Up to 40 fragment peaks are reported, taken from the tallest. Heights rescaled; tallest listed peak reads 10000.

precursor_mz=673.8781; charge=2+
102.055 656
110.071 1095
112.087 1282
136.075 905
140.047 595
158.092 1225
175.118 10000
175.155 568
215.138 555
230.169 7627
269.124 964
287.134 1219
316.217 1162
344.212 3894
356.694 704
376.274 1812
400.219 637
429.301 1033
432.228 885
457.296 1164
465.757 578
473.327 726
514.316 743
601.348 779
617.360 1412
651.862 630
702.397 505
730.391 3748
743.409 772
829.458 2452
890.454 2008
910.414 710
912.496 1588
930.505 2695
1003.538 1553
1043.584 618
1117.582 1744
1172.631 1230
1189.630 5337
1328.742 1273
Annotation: 175.12 y1 +R | 617.36 y5 | 890.45 y8 +GSE | 1003.54 y9 +L | 344.21 b1 +[+229.1629]-N | 457.30 b2 +L | 514.32 b3 +G | 601.35 b4 +S | 730.39 b5 +E | 829.46 b6 +V | 930.51 b7 +T | 1043.58 b8 +I | 1172.63 b9 +E | 158.09 y1-NH3 | 287.13 y2-NH3 | 400.22 y3-NH3 | 912.50 b7-H2O | 316.22 a1 | 429.30 a2 | 702.40 a5 | 215.14 int. TI | 102.06 imm E | 112.09 imm R-NH3 | 230.17 tag ion
Matches:
1) [+229.1629]-NLGSEVTIER [99%]
Modifications: a TMT 6/10/11-plex tag on the N-terminus; Formula: C54[13C]4H100N15[15N]O20; Monoisotopic mass: 1345.7404 Da; Mass error: +0.9 ppm; Bonds covered: 9 of 9; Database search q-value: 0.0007; Source protein: Large ribosomal subunit protein eL22 (NEMVEDRAFT_v1g124889, A7SNH4); Position in protein: 43-52; Organism: Nematostella vectensis; Cleavage: one end was not made by the enzyme; Order taken from the database: none

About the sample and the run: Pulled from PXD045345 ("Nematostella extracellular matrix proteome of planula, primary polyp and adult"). Sampled organism(s): Nematostella vectensis. The sample: material: decellularized mesoglea (extracellular matrix). Digested with trypsin. Acquisition instrument: Q Exactive.